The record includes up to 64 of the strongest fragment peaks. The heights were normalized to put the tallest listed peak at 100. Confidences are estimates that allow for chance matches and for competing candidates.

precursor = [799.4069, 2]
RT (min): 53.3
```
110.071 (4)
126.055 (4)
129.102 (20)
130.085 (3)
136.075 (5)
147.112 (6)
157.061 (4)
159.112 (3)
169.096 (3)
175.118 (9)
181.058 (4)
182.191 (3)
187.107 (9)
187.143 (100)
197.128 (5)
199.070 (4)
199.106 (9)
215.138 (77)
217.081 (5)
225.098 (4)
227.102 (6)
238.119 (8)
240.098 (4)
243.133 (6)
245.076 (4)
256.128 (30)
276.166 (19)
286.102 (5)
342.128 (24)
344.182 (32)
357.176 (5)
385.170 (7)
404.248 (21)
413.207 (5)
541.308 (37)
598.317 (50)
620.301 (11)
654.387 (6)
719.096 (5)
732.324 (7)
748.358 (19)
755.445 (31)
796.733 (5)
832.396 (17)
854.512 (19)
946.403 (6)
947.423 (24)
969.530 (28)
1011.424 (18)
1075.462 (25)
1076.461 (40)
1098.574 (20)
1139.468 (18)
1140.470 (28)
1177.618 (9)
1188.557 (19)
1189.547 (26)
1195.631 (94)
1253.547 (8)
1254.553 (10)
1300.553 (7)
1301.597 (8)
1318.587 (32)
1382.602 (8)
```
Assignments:
immonium H 110.071
y1-H2O 129.102
y1-NH3 130.085
y1 147.112
a2 159.112
b2-H2O 169.096
b2 187.107
b3-H2O 256.128
internal-PED 342.128
b4-H2O 385.170
y4 404.248
y5 541.308
y11 2+ 598.317
y6 654.387
y7 755.445
y8 854.512
y9 969.530
y10 1098.574
y11-H2O 1177.618
y11 1195.631
Leading candidate: VSSEPEDVTIHSGLK - 99%
Mods: none | Monoisotopic mass: 1596.7995 Da | Explained intensity: 39% | Backbone bonds with an ion: 10 of 14 | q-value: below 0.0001 | Source protein: oxoglutarate dehydrogenase (succinyl-transferring) (MEDL_47223, A0A8S3TLU8) | Position in protein: 375-389 | Species: Mytilus edulis | Residues whose order the peaks leave open: V1-S2, S3-E4, S12-L14

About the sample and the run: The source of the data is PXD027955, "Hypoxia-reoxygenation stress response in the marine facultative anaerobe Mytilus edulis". The sample analysed here came from Mytilus edulis. Sample details: material: digestive gland mitochondria; extract: phosphoprotein enrichment; treatment: normoxic control. Proteins were digested with trypsin. Which instrument? Q Exactive.